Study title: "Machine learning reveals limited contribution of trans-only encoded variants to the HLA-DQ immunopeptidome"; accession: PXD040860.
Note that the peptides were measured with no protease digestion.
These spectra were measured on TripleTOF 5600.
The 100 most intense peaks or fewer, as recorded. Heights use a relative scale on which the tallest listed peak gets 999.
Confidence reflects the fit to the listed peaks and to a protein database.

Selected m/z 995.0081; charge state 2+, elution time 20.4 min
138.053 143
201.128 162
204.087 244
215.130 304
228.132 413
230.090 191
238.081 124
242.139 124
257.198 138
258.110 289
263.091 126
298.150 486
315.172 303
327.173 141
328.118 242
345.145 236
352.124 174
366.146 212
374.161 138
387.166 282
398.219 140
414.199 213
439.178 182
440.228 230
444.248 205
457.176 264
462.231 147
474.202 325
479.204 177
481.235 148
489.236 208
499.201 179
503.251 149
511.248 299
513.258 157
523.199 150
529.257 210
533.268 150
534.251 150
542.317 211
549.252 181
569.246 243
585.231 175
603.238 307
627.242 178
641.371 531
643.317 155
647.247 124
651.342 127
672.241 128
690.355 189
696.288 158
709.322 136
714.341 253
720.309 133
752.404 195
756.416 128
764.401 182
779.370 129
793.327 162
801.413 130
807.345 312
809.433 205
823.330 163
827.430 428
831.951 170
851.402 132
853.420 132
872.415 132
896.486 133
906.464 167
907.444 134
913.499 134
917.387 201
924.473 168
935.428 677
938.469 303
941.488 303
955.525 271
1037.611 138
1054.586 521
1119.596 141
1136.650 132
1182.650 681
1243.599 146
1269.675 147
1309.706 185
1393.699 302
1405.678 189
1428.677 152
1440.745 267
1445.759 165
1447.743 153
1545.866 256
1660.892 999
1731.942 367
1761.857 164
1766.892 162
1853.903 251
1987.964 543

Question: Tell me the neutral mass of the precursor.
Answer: The calculation (m/z − 1.00728) × 2 returns 1988.002 Da.

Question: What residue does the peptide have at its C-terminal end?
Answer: Residue: valine (V).

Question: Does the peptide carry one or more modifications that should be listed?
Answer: Modifications to report: none.

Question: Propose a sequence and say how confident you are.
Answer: VQWKVDNALQSGNSQESV
Reliability: 0.99
Competing matches: none close

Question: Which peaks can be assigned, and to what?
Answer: b2 = 228.132, int. SQE = 345.145, int. QSGN = 387.166, b3 = 414.199, y4 = 462.231, b4 = 542.317, y5 = 549.252, b5 = 641.371, y7 = 720.309, b6 = 756.416, b14++ = 764.401, y15-H2O++ = 779.370, y8 = 807.345, b7-NH3 = 853.420, y16-H2O++ = 872.415, a8 = 913.499, y9-H2O = 917.387, b8-NH3 = 924.473, y9 = 935.428, b8 = 941.488, b9 = 1054.586, b10 = 1182.650, b11 = 1269.675, b12-NH3 = 1309.706, b13 = 1440.745, y16 = 1761.857, b16-H2O = 1766.892, b17-H2O = 1853.903

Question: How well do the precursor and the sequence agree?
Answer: Computed m/z 994.9872, giving +21.0 ppm error.

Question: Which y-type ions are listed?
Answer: y4, y5, y7, y8, y9 and y16.

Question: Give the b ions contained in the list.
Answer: b2, b3, b4, b5, b6, b8, b9, b10, b11, b13 and b14.

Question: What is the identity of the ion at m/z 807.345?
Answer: m/z 807.345: y8, the last 8 residues (SGNSQESV), charge 1+.